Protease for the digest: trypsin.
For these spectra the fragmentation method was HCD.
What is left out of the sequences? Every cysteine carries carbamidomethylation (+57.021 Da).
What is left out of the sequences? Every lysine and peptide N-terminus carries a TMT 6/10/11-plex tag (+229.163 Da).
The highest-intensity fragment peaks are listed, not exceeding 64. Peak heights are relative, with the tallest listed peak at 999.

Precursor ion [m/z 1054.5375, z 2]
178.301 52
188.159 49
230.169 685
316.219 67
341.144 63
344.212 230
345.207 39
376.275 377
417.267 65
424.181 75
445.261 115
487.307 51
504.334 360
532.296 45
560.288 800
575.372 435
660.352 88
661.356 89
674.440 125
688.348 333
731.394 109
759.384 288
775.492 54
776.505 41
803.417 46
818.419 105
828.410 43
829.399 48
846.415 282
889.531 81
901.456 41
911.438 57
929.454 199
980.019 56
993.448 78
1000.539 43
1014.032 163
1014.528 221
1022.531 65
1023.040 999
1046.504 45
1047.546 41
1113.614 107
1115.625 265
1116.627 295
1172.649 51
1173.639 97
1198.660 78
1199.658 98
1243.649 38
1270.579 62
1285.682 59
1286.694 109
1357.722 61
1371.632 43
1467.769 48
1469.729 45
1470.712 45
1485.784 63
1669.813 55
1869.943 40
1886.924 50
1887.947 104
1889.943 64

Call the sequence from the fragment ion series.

For precursor m/z 1054.5375 and charge 2+: neutral mass 2107.060 Da.

y series, read from the C-terminus, starting from water plus a proton (19.018):
y1 376.275: +357.257 = K(+229.16)
y2 504.334: +128.059 = Q
y3 575.372: +71.038 = A
y4 674.440: +99.068 = V
y5 775.492: +101.052 = T
y6 889.531: +114.039 = N
y8 1115.625: +226.094 = a gap, perhaps E + P
The gap from the last y ion to the whole peptide (MH+) is 992.44, which corresponds to a stretch of undetermined residues

b series, read from the N-terminus, beginning at a proton (1.007):
b1 344.212: +343.205 = N with the terminal +229.16
b2 445.261: +101.049 = T
b3 560.288: +115.027 = D
b4 688.348: +128.060 = Q
b5 759.384: +71.036 = A
b6 846.415: +87.031 = S
b7 993.448: +147.033 = M(+15.99)

What the steps support is NTDQASM(+15.99)<226.094>NTVAQK; they leave the rest open.

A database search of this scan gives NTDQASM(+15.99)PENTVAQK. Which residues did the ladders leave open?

- PE: calculated 226.095, observed 226.094
Peptide mass: 2107.062 Da (calculated).

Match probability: 0.99
Fragment annotation: intact tag at 230.169; a1 at 316.219; internal PEN at 341.144; b1 at 344.212; y1 at 376.275; a2 at 417.267; b2 at 445.261; y2-NH3 at 487.307; y2 at 504.334; a3 at 532.296; b3 at 560.288; y3 at 575.372; a4 at 660.352; y4 at 674.440; b4 at 688.348; b5 at 759.384; y5 at 775.492; a6 at 818.419; b6-H2O at 828.410; b6 at 846.415; y6 at 889.531; b7-CH4SO at 929.454; b7 at 993.448; y8 at 1115.625; y8 iso1 at 1116.627; y9-CH4SO at 1198.660; y9-CH4SO iso1 at 1199.658